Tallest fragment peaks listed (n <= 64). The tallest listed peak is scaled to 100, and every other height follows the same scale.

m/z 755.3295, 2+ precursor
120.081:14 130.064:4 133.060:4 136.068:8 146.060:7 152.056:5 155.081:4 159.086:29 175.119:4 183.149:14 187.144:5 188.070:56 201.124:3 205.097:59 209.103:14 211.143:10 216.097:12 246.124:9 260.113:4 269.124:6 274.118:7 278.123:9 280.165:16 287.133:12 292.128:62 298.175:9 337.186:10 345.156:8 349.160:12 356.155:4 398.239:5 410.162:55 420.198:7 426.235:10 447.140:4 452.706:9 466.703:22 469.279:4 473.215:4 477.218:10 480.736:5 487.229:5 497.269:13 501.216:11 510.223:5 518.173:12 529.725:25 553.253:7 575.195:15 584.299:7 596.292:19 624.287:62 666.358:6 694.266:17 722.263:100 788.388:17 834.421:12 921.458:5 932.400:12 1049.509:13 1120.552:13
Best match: HAS[Phospho]AAGFPLSGAASW
Est. probability: 99%
Modified residues: phosphorylation on S3
Elemental formula: C65H93N18O22P
Precursor mass error: -0.3 ppm
Matched intensity: 76%
Cleavages seen: 10 of 14
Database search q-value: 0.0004
Protein: Rho GTPase-activating protein 45 (ARHGAP45, Q92619)
Protein positions: 71-85
Precursor neutral mass: 1508.644 Da
Order not fixed by the main ion series: H1-A2, S3-A4, G11-A13
Ions assigned:
120.081 14 immonium F
130.064 4 ?
133.060 4 ?
136.068 8 ?
146.060 7 ?
152.056 5 ?
155.081 4 ?
159.086 29 ?
175.119 4 ?
183.149 14 internal PL-CO
187.144 5 ?
188.070 56 ?
201.124 3 internal LS
205.097 59 y1
209.103 14 b2
211.143 10 internal PL
216.097 12 internal SGA
246.124 9 ?
260.113 4 ?
269.124 6 ?
274.118 7 y2-H2O
278.123 9 b3-H3PO4
280.165 16 internal PLS-H2O
287.133 12 internal SGAA
292.128 62 y2
298.175 9 internal PLS
337.186 10 ?
345.156 8 y3-H2O
349.160 12 b4-H3PO4
356.155 4 ?
398.239 5 ?
410.162 55 b8²⁺
420.198 7 b5-H3PO4
426.235 10 internal PLSGA
447.140 4 b4
452.706 9 ?
466.703 22 b9²⁺
469.279 4 ?
473.215 4 y5-H2O
477.218 10 b6-H3PO4
480.736 5 ?
487.229 5 ?
497.269 13 internal PLSGAA
501.216 11 b10-H2O²⁺
510.223 5 b10²⁺
518.173 12 b5
529.725 25 b11-H2O²⁺
553.253 7 ?
575.195 15 b6
584.299 7 ?
596.292 19 ?
624.287 62 b7-H3PO4
666.358 6 ?
694.266 17 a7
722.263 100 b7
788.388 17 y8
834.421 12 b9-H3PO4
921.458 5 b10-H3PO4
932.400 12 b9
1049.509 13 b12-H3PO4
1120.552 13 b13-H3PO4

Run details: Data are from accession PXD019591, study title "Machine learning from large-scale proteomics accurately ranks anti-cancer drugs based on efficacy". Derived from Homo sapiens. Sample details: material: cancer cell line. Digestion: trypsin. What were the spectra measured on? Q Exactive Plus.